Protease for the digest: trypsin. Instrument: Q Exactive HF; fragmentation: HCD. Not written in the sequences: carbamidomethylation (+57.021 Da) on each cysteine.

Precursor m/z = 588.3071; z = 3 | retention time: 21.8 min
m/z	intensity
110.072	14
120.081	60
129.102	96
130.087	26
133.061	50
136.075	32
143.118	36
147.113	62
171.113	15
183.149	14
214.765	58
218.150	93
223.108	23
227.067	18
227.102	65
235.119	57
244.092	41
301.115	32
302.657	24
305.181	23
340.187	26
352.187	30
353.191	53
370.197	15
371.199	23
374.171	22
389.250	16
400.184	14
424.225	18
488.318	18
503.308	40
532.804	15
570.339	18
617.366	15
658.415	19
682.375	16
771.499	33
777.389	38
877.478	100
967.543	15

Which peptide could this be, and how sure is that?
{"DQGVFPEIPYEVGGKK": 0.99}

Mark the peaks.
y1 at 147.11; y4 at 389.25; y5 at 488.32; y6 at 617.37; y8 at 877.48; y12^2+ at 682.38; b2 at 244.09; b3 at 301.12; b4 at 400.18; y1-H2O at 129.10; y1-NH3 at 130.09; b2-NH3 at 227.07; internal-PEI at 340.19; internal-FPE at 374.17; immonium F at 120.08; immonium Y at 136.08

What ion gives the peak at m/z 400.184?
The signal at m/z 400.184 is annotated b4: the first 4 residues (DQGV), charge 1+.